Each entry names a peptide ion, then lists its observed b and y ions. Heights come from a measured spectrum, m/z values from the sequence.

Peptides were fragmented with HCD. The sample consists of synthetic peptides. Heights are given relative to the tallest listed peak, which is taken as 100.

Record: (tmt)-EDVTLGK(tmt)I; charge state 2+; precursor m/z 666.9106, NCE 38
-----
359.213: 27% = b1
430.294: 15% = y6^2
474.240: 100% = b2
489.360: 13% = y2
546.381: 43% = y3
573.308: 34% = b3
601.363: 35% = b7^2
659.465: 18% = y4
674.356: 33% = b4
760.513: 26% = y5
787.440: 22% = b5
844.461: 8% = b6
859.581: 31% = y6
974.608: 16% = y7
-----

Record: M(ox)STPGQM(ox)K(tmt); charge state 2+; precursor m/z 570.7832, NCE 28
-----
235.075: 27% = b2
336.122: 12% = b3
376.276: 8% = y1
403.226: 100% = y5^2
453.749: 24% = y6^2
523.311: 5% = y2
651.370: 2% = y3
708.391: 5% = y4
805.444: 56% = y5
906.492: 2% = y6
-----

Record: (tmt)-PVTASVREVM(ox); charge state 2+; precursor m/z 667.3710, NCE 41
-----
166.053: 50% = y1
265.122: 6% = y2
426.291: 37% = b2
470.793: 53% = b7^2
527.339: 36% = b3
535.314: 39% = b8^2
584.848: 11% = b9^2
598.376: 54% = b4
685.408: 100% = b5
784.477: 33% = b6
-----

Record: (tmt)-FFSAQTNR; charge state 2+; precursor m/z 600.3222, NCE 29
-----
175.119: 93% = y1
289.162: 11% = y2
377.239: 100% = b1
390.210: 10% = y3
518.268: 11% = y4
524.307: 38% = b2
589.305: 17% = y5
611.339: 38% = b3
676.337: 39% = y6
682.376: 50% = b4
810.435: 54% = b5
823.406: 82% = y7
911.482: 28% = b6
1025.525: 38% = b7
-----

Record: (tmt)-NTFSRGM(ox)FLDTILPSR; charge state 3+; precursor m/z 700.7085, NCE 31
-----
175.119: 100% = y1
686.420: 75% = y6
707.853: 50% = b10^2
801.446: 25% = y7
871.461: 25% = b13^2
-----

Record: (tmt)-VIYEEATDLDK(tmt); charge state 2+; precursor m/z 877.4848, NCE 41
-----
329.239: 100% = b1
376.276: 62% = y1
442.323: 48% = b2
491.303: 12% = y2
604.387: 22% = y3
605.386: 22% = b3
719.414: 6% = y4
734.429: 20% = b4
820.461: 6% = y5
863.471: 16% = b5
891.498: 5% = y6
934.508: 5% = b6
1020.541: 3% = y7
1035.556: 2% = b7
1149.584: 2% = y8
1150.583: 7% = b8
1312.647: 2% = y9
1378.694: 1% = b10
1425.731: 1% = y10
-----

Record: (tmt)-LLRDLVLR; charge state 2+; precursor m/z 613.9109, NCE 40
-----
175.119: 100% = y1
288.203: 8% = y2
343.254: 21% = b1
364.237: 21% = b4^2
386.245: 1% = y6^2
387.271: 4% = y3
420.779: 8% = b5^2
442.787: 3% = y7^2
470.313: 11% = b6^2
500.355: 55% = y4
526.855: 11% = b7^2
612.439: 8% = b3
615.382: 14% = y5
727.466: 22% = b4
771.484: 1% = y6
840.550: 8% = b5
884.568: 2% = y7
939.619: 16% = b6
-----

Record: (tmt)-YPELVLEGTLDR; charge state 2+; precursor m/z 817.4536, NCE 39
-----
175.119: 92% = y1
290.146: 4% = y2
393.234: 100% = b1
403.230: 6% = y3
561.299: 49% = y5
619.329: 20% = b3
621.340: 4% = y11^2
690.342: 6% = y6
732.413: 27% = b4
803.426: 14% = y7
831.481: 28% = b5
902.494: 8% = y8
944.565: 9% = b6
1015.578: 19% = y9
1073.608: 7% = b7
1130.630: 4% = b8
1144.621: 4% = y10
1241.674: 68% = y11
-----

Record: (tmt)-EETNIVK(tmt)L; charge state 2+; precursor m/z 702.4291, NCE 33
-----
359.213: 24% = b1
488.255: 26% = b2
489.360: 36% = y2
588.428: 30% = y3
589.303: 11% = b3
636.882: 100% = b7^2
703.346: 21% = b4
815.555: 9% = y5
816.430: 26% = b5
915.498: 28% = b6
1045.646: 17% = y7
-----